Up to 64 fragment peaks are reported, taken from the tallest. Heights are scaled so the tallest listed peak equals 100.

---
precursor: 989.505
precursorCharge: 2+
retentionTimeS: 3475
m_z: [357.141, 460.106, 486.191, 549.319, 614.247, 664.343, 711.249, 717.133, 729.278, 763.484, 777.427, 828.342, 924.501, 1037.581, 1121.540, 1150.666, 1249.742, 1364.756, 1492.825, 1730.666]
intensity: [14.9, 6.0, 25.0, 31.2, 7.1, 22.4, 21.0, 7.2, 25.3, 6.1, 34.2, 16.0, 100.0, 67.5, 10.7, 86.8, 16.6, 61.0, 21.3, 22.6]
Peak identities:
* 549.319 = y(4)
* 664.343 = y(5) +D
* 777.427 = y(6) +I
* 924.501 = y(7) +F
* 1037.581 = y(8) +L
* 1150.666 = y(9) +L
* 1249.742 = y(10) +V
* 1364.756 = y(11) +D
* 1492.825 = y(12) +Q
* 357.141 = b(3) +(fo)-DVN
* 486.191 = b(4) +E
* 614.247 = b(5) +Q
* 729.278 = b(6) +D
* 828.342 = b(7) +V
* 711.249 = b(6)-H2O
Likeliest peptide: (fo)-DVNEQDVLLFIDNIFR - high, 85% or another sequence or form - very low, 15%
Modifications: formylation on the N-terminus | Elemental formula: C89H136N22O29 | Calculated monoisotopic mass: 1976.9844 Da | Explained intensity: 91% | Bonds covered: 10 of 15 | Protein's organism: Arabidopsis thaliana

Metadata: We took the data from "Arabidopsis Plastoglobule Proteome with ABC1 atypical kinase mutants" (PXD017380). organism=Arabidopsis thaliana. The sample: strain: Col-0; time: 2.5 weeks growth; medium: soil, 16 hour photoperiod. Cleaved with trypsin. For these measurements the instrument was Q Exactive.